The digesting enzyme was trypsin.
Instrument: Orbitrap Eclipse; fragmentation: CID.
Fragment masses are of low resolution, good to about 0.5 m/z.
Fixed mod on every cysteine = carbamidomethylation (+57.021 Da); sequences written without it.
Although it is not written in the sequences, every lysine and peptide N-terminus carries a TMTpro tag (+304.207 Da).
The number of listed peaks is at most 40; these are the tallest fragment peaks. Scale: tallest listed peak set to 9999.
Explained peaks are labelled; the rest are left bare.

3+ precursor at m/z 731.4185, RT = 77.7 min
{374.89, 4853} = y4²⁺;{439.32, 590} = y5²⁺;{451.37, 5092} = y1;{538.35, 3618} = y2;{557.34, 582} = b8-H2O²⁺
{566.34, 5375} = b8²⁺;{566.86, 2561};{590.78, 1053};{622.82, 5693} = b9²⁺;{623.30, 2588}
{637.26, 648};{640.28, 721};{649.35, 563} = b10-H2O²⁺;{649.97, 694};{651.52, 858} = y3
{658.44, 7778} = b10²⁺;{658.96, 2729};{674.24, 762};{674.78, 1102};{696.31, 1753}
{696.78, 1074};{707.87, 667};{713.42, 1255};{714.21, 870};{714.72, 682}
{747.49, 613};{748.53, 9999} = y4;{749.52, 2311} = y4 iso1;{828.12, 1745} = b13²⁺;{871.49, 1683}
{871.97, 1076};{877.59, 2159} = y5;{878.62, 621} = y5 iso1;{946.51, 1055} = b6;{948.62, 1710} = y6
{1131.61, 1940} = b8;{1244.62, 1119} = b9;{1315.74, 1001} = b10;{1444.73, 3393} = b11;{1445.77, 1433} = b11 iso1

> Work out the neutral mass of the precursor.
2191.234 Da, which is the difference m/z − 1.00728 multiplied by 3.

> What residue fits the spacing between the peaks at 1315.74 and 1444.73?
The spacing of 128.99 matches glutamate (E), whose residue mass is 129.04.

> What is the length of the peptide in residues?
It contains 15 residues.

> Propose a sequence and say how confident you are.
{"ELQDGVNALAEPLSK": "high"}